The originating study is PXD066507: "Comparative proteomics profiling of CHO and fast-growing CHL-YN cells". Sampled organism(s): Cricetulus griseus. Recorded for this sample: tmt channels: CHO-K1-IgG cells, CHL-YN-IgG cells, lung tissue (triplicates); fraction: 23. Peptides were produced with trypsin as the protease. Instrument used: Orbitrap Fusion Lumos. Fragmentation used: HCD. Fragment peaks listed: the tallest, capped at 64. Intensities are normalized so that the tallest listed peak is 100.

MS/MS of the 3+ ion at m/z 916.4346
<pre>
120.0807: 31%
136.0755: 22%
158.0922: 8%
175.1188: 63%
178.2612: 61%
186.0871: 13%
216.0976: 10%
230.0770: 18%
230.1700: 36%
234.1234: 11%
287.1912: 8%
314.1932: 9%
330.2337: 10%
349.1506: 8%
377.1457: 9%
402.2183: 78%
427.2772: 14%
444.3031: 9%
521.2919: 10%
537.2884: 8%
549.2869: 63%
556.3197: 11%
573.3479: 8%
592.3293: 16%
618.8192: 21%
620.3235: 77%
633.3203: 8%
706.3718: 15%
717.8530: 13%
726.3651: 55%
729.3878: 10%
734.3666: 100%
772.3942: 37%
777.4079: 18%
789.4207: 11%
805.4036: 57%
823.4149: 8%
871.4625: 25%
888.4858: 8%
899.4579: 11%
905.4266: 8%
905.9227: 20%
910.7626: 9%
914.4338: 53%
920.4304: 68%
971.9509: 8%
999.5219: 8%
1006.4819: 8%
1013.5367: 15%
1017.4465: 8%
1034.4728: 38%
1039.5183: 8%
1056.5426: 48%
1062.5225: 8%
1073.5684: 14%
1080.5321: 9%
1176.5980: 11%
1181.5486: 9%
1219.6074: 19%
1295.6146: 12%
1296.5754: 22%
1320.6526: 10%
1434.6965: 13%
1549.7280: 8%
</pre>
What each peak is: 175.12: y1 +R | 444.30: y3 +LR | 573.35: y4 +E | 789.42: y6 +SE | 888.49: y7 +V | 1073.57: y9 +GQ | 537.29: y9²⁺ | 618.82: y10²⁺ +Y | 726.37: y12²⁺ +NT | 914.43: y15²⁺ +NFD | 971.95: y16²⁺ +N[Deamidated] | 287.19: b1 +[TMT6plex]-G | 402.22: b2 +D | 549.29: b3 +F | 620.32: b4 +A | 734.37: b5 +N | 805.40: b6 +A | 920.43: b7 +N[Deamidated] | 1034.47: b8 +N | 1181.55: b9 +F | 1296.58: b10 +D | 158.09: y1-NH3 | 314.19: y2-NH3 | 427.28: y3-NH3 | 556.32: y4-NH3 | 772.39: y6-NH3 | 871.46: y7-NH3 | 999.52: y8-NH3 | 1056.54: y9-NH3 | 1219.61: y10-NH3 | 1320.65: y11-NH3 | 1434.70: y12-NH3 | 717.85: y12-NH3²⁺ | 1549.73: y13-NH3 | 905.43: y15-H2O²⁺ | 905.92: y15-NH3²⁺ | 1017.45: b8-NH3 | 521.29: a3 | 592.33: a4 | 706.37: a5 | 777.41: a6 | 1006.48: a8 | 910.76: prec-NH3³⁺ | 186.09: AN internal | 216.10: NT internal | 230.08: N[Deamidated]N internal | 349.15: YGQ internal | 377.15: N[Deamidated]NF internal | 120.08: Imm-F | 136.08: Imm-Y | 230.17: cleaved tag
Likeliest peptide: [TMT6plex]-GDFANAN[Deamidated]NFDNTYGQVSEELRR [secure]
Elemental formula: C114[13C]4H176N33[15N]O42
Cleavages seen: 17 of 21
Stretches of unproven order: N11-T12, G14-Q15, S17-E18, L20-R21